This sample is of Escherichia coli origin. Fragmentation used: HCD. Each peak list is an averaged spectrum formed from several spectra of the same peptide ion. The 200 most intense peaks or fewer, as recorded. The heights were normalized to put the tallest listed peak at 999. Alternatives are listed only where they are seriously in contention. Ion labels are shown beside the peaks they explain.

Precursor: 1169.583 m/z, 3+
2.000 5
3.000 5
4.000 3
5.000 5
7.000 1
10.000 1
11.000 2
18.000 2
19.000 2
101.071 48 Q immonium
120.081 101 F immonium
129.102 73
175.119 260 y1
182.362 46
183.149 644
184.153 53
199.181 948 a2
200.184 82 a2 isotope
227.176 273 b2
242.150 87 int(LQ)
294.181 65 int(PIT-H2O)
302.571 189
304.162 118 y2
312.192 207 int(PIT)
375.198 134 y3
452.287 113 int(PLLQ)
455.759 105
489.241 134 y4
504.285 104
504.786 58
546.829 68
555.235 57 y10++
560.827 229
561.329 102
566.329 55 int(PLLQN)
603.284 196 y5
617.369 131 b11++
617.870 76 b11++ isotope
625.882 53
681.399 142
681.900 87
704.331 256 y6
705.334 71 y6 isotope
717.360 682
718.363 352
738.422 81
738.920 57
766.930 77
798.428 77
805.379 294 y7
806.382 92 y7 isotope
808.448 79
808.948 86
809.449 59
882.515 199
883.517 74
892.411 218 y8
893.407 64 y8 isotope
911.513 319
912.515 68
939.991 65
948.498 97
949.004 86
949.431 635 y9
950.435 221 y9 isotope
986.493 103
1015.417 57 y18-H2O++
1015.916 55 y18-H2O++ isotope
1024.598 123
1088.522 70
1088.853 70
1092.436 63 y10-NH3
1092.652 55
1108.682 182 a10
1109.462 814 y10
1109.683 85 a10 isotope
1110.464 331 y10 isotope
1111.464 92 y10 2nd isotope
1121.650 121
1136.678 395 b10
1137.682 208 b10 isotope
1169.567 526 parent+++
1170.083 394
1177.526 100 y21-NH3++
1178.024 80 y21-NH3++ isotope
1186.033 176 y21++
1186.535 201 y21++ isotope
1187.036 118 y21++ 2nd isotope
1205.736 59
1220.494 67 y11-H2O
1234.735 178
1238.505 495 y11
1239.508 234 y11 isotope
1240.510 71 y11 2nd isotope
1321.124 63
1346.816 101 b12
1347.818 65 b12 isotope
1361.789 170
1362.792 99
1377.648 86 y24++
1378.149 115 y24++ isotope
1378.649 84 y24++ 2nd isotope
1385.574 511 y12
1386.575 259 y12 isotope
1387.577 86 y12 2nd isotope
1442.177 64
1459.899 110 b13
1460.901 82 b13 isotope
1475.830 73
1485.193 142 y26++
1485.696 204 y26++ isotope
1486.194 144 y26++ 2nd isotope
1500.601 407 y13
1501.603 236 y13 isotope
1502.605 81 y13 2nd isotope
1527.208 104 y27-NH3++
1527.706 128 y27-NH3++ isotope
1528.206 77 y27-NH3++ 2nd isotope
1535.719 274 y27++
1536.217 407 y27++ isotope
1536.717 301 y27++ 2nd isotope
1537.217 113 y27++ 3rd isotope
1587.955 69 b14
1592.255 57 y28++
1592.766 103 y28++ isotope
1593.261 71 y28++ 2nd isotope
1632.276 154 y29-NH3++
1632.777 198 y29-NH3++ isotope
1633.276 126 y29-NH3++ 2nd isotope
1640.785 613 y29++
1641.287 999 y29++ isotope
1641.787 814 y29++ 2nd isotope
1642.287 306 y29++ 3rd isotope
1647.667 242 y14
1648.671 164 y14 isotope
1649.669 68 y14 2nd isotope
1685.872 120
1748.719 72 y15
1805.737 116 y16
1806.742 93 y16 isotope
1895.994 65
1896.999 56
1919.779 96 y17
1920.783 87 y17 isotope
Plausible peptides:
#1 LIPITSQNRIPLLQNGTFDFEC(+57.02)GSTTNNAER	99%
Mods: carbamidomethylation on C22
Bonds covered: 26 of 30